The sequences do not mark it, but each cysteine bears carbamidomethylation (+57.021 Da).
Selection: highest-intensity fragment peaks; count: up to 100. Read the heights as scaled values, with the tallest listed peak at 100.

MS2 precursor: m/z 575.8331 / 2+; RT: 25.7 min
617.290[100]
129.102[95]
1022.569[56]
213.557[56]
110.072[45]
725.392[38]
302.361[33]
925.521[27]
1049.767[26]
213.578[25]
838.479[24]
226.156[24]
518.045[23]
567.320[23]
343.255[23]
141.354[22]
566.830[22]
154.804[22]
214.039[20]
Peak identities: 110.072 [immonium H], 129.102 [y1-H2O], 226.156 [b2], 566.830 [precursor-H2O++], 567.320 [precursor-NH3++], 725.392 [y7], 838.479 [y8], 925.521 [y9], 1022.569 [y10]
Possible sequences:
  KPSISPTVGHK (probable, 90%)
Modified residues: none; Elemental formula: C51H87N15O15; Mass error: +0.9 ppm; Explained intensity: 50%; Bond coverage: 4 of 10; From protein: ATP-dependent permease MDL2, mitochondrial (MDL2, P33311); Protein positions: 428-438; Neutral mass: 1149.652 Da; Residues whose order the peaks leave open: S5-K11

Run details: Sample species: Saccharomyces cerevisiae. Complexome profiling of yeast mitochondria: digitonin-solubilised mitochondrial protein assemblies were separated by blue native gel electrophoresis, the gel lane was cryo-sliced into 0.3 mm slices and each slice was analysed by quantitative LC-MS to build abundance-mass profiles for the mitochondrial proteome. The profiles were used to find assemblies and quality-control factors at the protein import gate. Digestion: trypsin. The mass spectrometer was Orbitrap Exploris 480.